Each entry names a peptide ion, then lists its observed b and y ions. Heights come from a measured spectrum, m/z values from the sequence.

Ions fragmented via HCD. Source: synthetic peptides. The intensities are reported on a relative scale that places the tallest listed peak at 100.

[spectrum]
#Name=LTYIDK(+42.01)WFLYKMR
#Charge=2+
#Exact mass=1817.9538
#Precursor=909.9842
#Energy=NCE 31
peak_mz    Intensity  assignment
================================
434.254    11         y3
597.318    18         y4
664.845    11         y9++
710.402    17         y5
721.387    12         y10++
802.918    30         y11++
857.470    61         y6
1043.550   65         y7
1213.655   20         y8
1328.682   100        y9
1441.766   16         y10
1604.829   19         y11

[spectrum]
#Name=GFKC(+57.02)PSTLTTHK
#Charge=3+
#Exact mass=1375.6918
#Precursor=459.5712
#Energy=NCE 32
peak_mz    Intensity  assignment
================================
147.113    16         y1
205.097    13         b2
243.637    5          y4++
247.115    3          b4++
284.172    57         y2
295.641    6          b5++
300.179    9          y5++
333.192    11         b3
339.157    7          b6++
350.703    3          y6++
385.219    35         y3
389.681    2          b7++
394.219    1          y7++
442.745    7          y8++
486.267    100        y4
493.223    73         b4
522.761    10         y9++
586.808    12         y10++
590.276    5          b5
599.351    53         y5
677.308    5          b6
700.399    40         y6
778.355    9          b7
787.431    10         y7
884.484    20         y8
1044.514   3          y9

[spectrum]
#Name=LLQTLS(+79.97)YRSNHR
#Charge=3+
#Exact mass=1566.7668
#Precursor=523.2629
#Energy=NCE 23
peak_mz    Intensity  assignment
================================
175.119    1          y1
227.175    23         b2
355.234    5          b3
456.282    1          b4
500.211    9          y7++
556.753    8          y8++
607.277    41         y9++
671.307    100        y10++
727.849    24         y11++

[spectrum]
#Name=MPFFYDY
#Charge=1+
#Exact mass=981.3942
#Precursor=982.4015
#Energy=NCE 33
peak_mz    Intensity  assignment
================================
182.081    2          y1
229.101    13         b2
297.108    8          y2
376.169    100        b3
460.171    3          y3
523.237    28         b4
607.240    3          y4
686.301    5          b5
801.328    10         b6
851.361    9          y6

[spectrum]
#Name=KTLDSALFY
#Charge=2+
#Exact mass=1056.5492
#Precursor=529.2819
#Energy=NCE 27
peak_mz    Intensity  assignment
================================
182.081    81         y1
329.150    51         y2
343.234    2          b3
365.211    2          b7++
458.261    4          b4
545.293    2          b5
616.330    24         b6
729.414    100        b7
876.483    58         b8

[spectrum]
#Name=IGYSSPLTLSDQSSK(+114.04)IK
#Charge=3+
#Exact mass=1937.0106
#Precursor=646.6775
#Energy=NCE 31
peak_mz    Intensity  assignment
================================
147.113    17         y1
171.113    28         b2
260.197    12         y2
295.187    2          y4++
334.176    8          b3
402.732    3          y6++
421.208    4          b4
460.246    2          y7++
502.335    12         y3
503.762    6          y8++
508.240    8          b5
560.304    5          y9++
589.367    31         y4
605.293    9          b6
610.828    8          y10++
667.370    3          y11++
676.399    59         y5
715.896    78         y12++
718.377    12         b7
759.412    23         y13++
802.928    7          y14++
804.457    29         y6
819.425    14         b8
884.460    8          y15++
912.971    15         y16++
919.484    46         y7
932.509    2          b9
1006.516   100        y8
1119.600   33         y9
1220.648   30         y10
1333.732   4          y11
1430.785   14         y12
1517.817   2          y13

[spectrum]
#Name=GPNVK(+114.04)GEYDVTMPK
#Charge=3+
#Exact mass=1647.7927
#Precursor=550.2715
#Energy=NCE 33
peak_mz    Intensity  assignment
================================
147.113    13         y1
155.081    11         b2
244.166    100        y2
269.124    16         b3
305.669    1          b5++
368.193    15         b4
375.206    18         y3
427.210    3          y7++
476.254    39         y4
537.746    1          b9++
575.322    32         y5
610.331    10         b5
641.311    10         y10++
667.352    4          b6
690.349    43         y6
690.845    3          y11++
747.867    1          y12++
796.395    13         b7
853.412    22         y7
959.458    2          b8
982.455    4          y8
1039.476   19         y9
1074.485   5          b9
1281.614   2          y10